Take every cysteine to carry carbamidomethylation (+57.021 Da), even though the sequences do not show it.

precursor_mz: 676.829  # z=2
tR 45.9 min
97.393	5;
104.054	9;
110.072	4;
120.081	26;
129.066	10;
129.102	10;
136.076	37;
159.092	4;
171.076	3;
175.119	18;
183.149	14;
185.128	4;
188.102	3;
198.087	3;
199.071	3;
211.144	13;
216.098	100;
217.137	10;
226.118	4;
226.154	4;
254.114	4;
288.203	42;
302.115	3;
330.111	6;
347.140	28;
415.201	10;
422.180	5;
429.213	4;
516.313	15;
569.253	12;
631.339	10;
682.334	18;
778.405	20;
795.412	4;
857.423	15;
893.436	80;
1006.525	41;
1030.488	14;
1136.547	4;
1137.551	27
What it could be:
1) TNMIDFDIDIR (prob. 0.99)
Modified residues: none | Matched intensity: 67% | Backbone bonds with an ion: 8 of 10 | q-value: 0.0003 | Order not fixed by the main ion series: T1-N2, I8-D9
Fragment assignments: 175.119: y1; 288.203: y2; 516.313: y4; 631.339: y5; 778.405: y6; 893.436: y7; 1006.525: y8; 1137.551: y9; 216.098: b2; 347.140: b3; 198.087: b2-H2O; 199.071: b2-NH3; 330.111: b3-NH3; 188.102: a2; 104.054: Imm-M; 120.081: Imm-F

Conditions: Sample details: material: salivary glands (mature females); extract: soluble protein, trypsin digest. Peptides were generated by digestion with trypsin. Run on Q Exactive Plus.